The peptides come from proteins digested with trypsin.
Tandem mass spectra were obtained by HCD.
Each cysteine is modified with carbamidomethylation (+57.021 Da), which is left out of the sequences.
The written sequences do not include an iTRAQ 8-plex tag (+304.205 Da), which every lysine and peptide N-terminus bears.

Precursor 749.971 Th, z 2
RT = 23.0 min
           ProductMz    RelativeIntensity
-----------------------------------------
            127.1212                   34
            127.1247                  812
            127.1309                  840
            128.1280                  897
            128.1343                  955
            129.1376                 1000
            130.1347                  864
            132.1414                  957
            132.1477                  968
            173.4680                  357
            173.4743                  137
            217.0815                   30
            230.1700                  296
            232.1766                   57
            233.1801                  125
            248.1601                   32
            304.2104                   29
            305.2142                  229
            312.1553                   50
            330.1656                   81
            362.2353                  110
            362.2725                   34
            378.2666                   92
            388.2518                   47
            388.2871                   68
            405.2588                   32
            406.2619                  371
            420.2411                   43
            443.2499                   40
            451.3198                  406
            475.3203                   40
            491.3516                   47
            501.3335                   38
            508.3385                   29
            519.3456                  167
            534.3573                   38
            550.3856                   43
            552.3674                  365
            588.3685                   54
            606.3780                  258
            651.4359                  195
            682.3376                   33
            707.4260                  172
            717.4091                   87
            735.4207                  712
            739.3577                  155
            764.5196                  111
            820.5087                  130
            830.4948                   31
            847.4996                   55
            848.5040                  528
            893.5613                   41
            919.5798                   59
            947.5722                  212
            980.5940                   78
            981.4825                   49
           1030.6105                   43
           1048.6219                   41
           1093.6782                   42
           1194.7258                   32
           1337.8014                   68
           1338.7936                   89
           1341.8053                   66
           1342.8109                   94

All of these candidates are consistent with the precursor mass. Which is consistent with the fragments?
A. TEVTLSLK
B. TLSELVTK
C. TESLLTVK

Candidate B: TLSELVTK.

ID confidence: almost certain, 99%
Annotated peaks: {"y1": 451.3198, "y2": 552.3674, "y3": 651.4359, "y4": 764.5196, "y5": 893.5613, "y6": 980.5940, "y7": 1093.6782, "b1": 406.2619, "b2": 519.3456, "b3": 606.3780, "b4": 735.4207, "b5": 848.5040, "b6": 947.5722, "b7": 1048.6219, "y2-H2O": 534.3573, "b2-H2O": 501.3335, "b3-H2O": 588.3685, "b4-H2O": 717.4091, "b5-H2O": 830.4948, "b7-H2O": 1030.6105, "a1": 378.2666, "a2": 491.3516, "a4": 707.4260, "a5": 820.5087, "a6": 919.5798, "internal LSE-H2O": 312.1553, "internal LSE": 330.1656, "internal LSEL": 443.2499, "cleaved tag": 305.2142}